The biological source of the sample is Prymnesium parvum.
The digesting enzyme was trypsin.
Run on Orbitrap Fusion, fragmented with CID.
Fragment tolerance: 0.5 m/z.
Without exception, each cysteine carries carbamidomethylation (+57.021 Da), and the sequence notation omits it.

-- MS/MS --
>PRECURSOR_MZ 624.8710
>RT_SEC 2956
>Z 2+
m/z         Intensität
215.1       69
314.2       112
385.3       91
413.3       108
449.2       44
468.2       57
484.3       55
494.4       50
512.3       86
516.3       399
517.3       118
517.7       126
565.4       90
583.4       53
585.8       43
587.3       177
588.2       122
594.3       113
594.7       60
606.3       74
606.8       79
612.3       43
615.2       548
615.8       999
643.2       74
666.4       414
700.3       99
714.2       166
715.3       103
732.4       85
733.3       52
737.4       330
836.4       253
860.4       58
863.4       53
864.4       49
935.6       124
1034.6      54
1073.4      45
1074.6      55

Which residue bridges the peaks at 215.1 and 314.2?
Between the peaks lies a gap of 99.1, matching valine (V), for which the residue mass is 99.1.

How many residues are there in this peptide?
Number of residues: 12.

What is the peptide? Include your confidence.
1) TIVVVAPSHGIR [99%]

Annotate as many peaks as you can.
b2 215.1, b3 314.2, a4 385.3, b4 413.3, y9++ 468.2, a5 484.3, b5-H2O 494.4, b5 512.3, y10++ 517.7, b6-H2O 565.4, b6 583.4, parent-H2O++ 615.8, y6 666.4, y7 737.4, y8 836.4, y9 935.6, y10 1034.6, b11 1074.6

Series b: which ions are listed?
b2, b3, b4, b5, b6 and b11.